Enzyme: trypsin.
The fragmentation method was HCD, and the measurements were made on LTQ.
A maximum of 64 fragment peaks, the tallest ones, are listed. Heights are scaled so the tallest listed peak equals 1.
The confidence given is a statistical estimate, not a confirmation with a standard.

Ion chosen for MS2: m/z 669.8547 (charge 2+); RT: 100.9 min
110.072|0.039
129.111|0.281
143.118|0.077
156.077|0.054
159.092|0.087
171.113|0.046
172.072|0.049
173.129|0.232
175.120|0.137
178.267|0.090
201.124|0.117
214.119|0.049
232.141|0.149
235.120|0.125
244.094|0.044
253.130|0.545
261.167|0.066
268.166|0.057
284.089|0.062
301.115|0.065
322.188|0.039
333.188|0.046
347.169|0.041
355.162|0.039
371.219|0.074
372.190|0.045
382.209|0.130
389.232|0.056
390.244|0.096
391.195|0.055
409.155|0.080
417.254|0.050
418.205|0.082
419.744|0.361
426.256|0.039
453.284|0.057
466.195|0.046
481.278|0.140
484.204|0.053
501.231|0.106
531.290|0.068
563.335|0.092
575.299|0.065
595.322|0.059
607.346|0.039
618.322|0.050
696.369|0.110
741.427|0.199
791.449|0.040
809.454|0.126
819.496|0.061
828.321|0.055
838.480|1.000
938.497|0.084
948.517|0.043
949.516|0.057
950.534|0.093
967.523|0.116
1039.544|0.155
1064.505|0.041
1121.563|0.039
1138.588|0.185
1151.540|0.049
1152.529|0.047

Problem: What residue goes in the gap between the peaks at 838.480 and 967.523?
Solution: They sit 129.043 apart, and that matches glutamate (E) (residue mass 129.043).

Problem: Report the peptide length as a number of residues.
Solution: It contains 13 residues.

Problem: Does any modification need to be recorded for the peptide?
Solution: No, there is none to report.

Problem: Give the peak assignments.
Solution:
175.120 → y1
232.141 → y2
347.169 → y3
418.205 → y4
531.290 → y5
741.427 → y7
371.219 → y7++
838.480 → y8
419.744 → y8++
967.523 → y9
1138.588 → y11
201.124 → b2
372.190 → b4
501.231 → b5
949.516 → y9-H2O
1121.563 → y11-NH3
355.162 → b4-NH3
484.204 → b5-NH3
173.129 → a2
143.118 → internal LG-CO
171.113 → internal LG
172.072 → internal GN
244.094 → internal NE
301.115 → internal GNE
607.346 → internal PPLLAD

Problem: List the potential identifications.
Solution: SLGNEPPLLADGR, probability 99%

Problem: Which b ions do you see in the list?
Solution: b2, b4 and b5.

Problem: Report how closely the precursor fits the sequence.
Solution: That is an error of +0.7 ppm, since the calculated m/z is 669.8542.

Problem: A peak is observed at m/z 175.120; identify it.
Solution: m/z 175.120 is labelled y1, which refers to the last residue (R), charge 1+.